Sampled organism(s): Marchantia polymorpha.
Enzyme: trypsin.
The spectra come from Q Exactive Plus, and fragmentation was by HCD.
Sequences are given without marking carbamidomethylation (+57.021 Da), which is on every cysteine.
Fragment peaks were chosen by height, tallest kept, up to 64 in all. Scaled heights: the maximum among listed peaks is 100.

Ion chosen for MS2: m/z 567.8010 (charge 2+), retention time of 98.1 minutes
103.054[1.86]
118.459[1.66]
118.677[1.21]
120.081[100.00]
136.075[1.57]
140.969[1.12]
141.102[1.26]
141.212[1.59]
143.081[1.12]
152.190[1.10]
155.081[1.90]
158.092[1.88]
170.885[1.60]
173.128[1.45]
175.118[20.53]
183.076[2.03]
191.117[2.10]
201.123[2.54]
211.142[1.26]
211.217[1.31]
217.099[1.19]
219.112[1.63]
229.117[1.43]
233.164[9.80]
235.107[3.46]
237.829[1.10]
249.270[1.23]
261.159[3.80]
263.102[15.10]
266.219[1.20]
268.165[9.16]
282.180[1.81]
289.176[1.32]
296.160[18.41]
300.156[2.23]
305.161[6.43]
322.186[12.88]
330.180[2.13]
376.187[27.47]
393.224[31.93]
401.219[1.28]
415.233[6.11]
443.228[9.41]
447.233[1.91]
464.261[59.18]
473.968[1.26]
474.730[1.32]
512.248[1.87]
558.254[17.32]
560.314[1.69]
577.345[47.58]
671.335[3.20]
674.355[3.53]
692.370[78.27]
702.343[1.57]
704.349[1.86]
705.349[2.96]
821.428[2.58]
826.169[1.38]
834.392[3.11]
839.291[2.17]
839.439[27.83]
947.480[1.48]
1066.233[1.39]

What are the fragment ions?
120.08 = imm. F, 692.37 = y6, 464.26 = y4, 577.35 = y5, 393.22 = y3, 839.44 = y7, 376.19 = int(LFD), 175.12 = y1, 296.16 = b3, 558.25 = b5, 263.10 = int(FD), 322.19 = y2, 233.16 = int(LF-CO), 443.23 = b4, 268.17 = a3, 305.16 = y2-NH3, 415.23 = a4, 261.16 = int(LF), 674.36 = y6-H2O, 235.11 = int(FD-CO), 671.34 = b6, 821.43 = y7-H2O, 201.12 = int(DL-CO), 300.16 = int(DLA), 191.12 = int(AF-CO), 183.08 = b2, 447.23 = y4-NH3, 155.08 = a2, 158.09 = y1-NH3, 560.31 = y5-NH3, 219.11 = int(AF), 229.12 = int(DL), 289.18 = y5++, 143.08 = int(AA)

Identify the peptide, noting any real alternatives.
* [-17.0265]-QALFDLAAFR, confident